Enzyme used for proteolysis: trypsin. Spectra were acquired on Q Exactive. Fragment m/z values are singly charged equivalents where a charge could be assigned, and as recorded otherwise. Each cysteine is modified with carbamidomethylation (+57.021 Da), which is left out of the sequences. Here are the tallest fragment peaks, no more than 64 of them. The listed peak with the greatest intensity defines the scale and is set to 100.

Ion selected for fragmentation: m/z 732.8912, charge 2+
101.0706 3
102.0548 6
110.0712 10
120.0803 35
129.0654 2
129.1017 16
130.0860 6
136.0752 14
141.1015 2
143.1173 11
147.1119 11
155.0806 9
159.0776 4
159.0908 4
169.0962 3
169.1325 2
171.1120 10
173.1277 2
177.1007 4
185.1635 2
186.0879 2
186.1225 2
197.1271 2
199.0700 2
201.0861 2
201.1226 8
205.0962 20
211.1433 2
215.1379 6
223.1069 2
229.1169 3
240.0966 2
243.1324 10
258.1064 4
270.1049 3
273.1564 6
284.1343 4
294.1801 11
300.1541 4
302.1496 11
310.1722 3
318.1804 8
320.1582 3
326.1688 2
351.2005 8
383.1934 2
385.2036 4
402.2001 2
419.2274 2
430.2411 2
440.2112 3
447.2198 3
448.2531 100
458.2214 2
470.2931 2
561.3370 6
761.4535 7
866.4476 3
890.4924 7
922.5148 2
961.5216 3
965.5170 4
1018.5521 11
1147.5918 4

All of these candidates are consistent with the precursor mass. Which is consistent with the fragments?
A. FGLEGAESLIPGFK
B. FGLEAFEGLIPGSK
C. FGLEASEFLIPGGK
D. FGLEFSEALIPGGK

A; FGLEGAESLIPGFK. Per candidate, the matched b and y ions number 13 for A, 6 for B, 6 for C and 6 for D.

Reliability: firm
Assigned peaks: 147.1119 [y1]; 294.1801 [y2]; 351.2005 [y3]; 448.2531 [y4]; 561.3370 [y5]; 761.4535 [y7]; 890.4924 [y8]; 961.5216 [y9]; 1018.5521 [y10]; 1147.5918 [y11]; 205.0962 [b2]; 318.1804 [b3]; 447.2198 [b4]; 129.1017 [y1-H2O]; 130.0860 [y1-NH3]; 430.2411 [y4-H2O]; 177.1007 [a2]; 419.2274 [a4]; 101.0706 [internal GA-CO]; 129.0654 [internal GA]; 143.1173 [internal GL-CO]; 155.0806 [internal PG]; 171.1120 [internal GL]; 173.1277 [internal SL-CO]; 201.0861 [internal AE]; 201.1226 [internal SL]; 211.1433 [internal IP]; 215.1379 [internal LE-CO]; 240.0966 [internal EGA-H2O]; 243.1324 [internal LE]; 258.1064 [internal EGA]; 300.1541 [internal GLE]; 302.1496 [internal PGF]; 102.0548 [imm. E]; 120.0803 [imm. F]